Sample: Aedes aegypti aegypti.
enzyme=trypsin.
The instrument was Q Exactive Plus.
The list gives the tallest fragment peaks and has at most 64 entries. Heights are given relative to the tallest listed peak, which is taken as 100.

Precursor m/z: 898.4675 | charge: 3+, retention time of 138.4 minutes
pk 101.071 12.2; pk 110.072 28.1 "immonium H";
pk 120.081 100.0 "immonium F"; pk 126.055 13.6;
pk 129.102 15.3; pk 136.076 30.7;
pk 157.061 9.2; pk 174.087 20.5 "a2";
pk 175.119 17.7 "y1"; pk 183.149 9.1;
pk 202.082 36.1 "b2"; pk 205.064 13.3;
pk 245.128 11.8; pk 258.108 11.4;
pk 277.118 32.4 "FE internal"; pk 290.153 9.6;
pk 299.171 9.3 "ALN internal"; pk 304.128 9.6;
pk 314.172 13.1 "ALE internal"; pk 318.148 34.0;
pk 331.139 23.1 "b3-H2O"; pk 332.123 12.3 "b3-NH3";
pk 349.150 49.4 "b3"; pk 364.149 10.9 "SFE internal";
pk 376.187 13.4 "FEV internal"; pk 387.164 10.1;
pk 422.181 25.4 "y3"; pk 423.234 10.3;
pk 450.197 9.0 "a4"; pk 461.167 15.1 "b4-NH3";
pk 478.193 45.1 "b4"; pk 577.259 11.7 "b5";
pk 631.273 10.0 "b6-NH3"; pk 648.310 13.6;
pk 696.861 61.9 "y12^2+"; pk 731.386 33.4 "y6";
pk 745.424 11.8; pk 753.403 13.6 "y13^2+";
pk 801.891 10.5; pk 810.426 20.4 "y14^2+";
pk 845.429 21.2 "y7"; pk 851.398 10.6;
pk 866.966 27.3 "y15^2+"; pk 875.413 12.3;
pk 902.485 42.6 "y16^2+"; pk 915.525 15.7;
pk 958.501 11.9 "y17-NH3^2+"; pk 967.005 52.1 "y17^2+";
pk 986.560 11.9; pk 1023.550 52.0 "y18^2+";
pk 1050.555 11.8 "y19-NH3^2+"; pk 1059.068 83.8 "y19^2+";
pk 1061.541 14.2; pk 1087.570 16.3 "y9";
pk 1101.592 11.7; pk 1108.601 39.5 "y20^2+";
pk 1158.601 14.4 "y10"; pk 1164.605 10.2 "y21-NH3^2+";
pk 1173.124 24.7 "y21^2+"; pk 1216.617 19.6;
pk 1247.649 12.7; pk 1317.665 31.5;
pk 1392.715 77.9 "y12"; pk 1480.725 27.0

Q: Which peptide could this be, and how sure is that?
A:
#1 NSFEVALEALNLPHANKNPLVSC[Carbamidomethyl]R (99%)
Looks chimeric with: M[Oxidation]GLYTDDAGIDVALATR [z=2] - b2 205.06, b3 318.15, y7 745.42, y9 915.53, y10 986.56, y11 1101.59, y12 1216.62, y13 1317.67, y14 1480.73